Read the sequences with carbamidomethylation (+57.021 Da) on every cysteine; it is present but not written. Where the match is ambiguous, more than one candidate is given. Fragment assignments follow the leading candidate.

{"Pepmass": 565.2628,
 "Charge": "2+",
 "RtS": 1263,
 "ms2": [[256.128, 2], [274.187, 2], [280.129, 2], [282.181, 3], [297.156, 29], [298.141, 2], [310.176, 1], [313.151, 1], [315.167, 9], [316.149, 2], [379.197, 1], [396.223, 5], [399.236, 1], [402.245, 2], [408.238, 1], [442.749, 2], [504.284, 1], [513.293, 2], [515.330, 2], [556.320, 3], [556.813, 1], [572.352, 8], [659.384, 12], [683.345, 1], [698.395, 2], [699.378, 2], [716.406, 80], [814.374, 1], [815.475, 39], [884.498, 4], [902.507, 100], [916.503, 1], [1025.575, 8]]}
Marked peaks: 316.149 y3; 313.151 b3; 683.345 b7; 814.374 b8; 298.141 y3-H2O
Suggested sequence: SPQLAGEMPAE
Confidence: uncertain
Next best: none
Measured neutral mass: 1128.511 Da

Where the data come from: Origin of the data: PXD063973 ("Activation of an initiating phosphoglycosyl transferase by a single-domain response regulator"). The biological source of the sample is Myxococcus xanthus DK 1622. Sample conditions: strain: DK1622 background; material: cells. The peptides result from digestion with trypsin. Spectra from Orbitrap Exploris 480, fragmentation method HCD.